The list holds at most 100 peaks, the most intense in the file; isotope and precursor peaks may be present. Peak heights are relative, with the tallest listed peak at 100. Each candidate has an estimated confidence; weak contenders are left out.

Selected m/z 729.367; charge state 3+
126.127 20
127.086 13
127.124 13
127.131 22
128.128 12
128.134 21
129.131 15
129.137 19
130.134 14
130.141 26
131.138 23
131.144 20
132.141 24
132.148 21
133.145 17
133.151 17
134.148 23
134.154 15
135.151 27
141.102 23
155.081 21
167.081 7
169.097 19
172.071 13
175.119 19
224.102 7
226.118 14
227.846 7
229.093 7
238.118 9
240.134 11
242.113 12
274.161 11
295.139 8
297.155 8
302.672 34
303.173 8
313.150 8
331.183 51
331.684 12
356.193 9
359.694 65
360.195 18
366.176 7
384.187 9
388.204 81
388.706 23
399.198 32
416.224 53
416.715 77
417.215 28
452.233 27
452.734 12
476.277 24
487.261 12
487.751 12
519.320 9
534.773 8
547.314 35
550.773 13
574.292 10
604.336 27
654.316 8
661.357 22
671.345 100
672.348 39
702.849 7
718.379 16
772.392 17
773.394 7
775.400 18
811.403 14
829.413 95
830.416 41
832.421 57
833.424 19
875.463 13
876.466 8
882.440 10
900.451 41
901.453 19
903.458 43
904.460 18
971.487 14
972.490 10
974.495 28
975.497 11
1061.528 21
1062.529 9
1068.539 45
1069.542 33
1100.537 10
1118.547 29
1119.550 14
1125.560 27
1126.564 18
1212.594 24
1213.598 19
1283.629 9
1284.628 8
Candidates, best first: {"[TMTpro]-GGGAGGGGGAASGPAAGTPSAPGSR": "near certain"}
Modified residues: a TMTpro tag on the N-terminus; Molecular formula: C82[13C]7H145N29[15N]2O33; Cleavages seen: 20 of 24; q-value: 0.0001; Protein match: Y-box-binding protein 2 (YBX2, Q9Y2T7); Protein positions: 40-64; Neutral mass: 2185.079 Da; Residues the ladder does not order: G1-G3, P22-S24
Peak identities: 671.345 (y7), 829.413 (y9), 832.421 (b9), 416.224 (y4), 1068.539 (y12), 903.458 (b10), 900.451 (y10), 830.416 (y9 isotope), 672.348 (y7 isotope), 547.314 (b4), 1069.542 (y12 isotope), 399.198 (y4-NH3), 1118.547 (b13), 974.495 (b11), 135.151 (tag reporter), 1125.560 (y13), 604.336 (b5), 130.141 (tag reporter), 1212.594 (y14), 132.141 (tag reporter), 476.277 (b3), 131.138 (tag reporter), 141.102 (internal-PA-CO), 134.148 (tag reporter), 127.131 (tag reporter), 661.357 (b6), 155.081 (internal-GP), 132.148 (tag reporter), 128.134 (tag reporter), 1061.528 (b12), 126.127 (tag reporter), 131.144 (tag reporter), 175.119 (y1), 129.137 (tag reporter), 901.453 (y10 isotope), 169.097 (internal-PA), 833.424 (b9 isotope), 1213.598 (y14 isotope), 904.460 (b10 isotope), 775.400 (b8), 1126.564 (y13 isotope), 133.145 (tag reporter), 772.392 (y8), 133.151 (tag reporter), 718.379 (b7), 134.154 (tag reporter), 129.131 (tag reporter), 226.118 (internal-GPA), 811.403 (y9-H2O), 971.487 (y11), 1119.550 (b13 isotope), 130.134 (tag reporter), 875.463 (a10), 172.071 (internal-GGG), 127.086 (internal-GP-CO), 127.124 (tag reporter), 128.128 (tag reporter), 242.113 (internal-SGP), 487.261 (y5), 240.134 (internal-PAA), 975.497 (b11 isotope), 574.292 (y6), 972.490 (y11 isotope), 882.440 (y10-H2O), 1100.537 (b13-H2O), 1283.629 (y15), 1062.529 (b12 isotope), 519.320 (a4), 1284.628 (y15 isotope), 297.155 (internal-GPAA), 534.773 (y12++), 313.150 (internal-ASGP), 654.316 (y7-NH3), 876.466 (a10 isotope), 229.093 (internal-GGGG), 773.394 (y8 isotope), 224.102 (internal-SGP-H2O)

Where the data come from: Source organism: Homo sapiens. Experimental condition: method: TMTpro 18-plex, Orbitrap HCD MS2. Digestion protease: trypsin. Ions fragmented via HCD.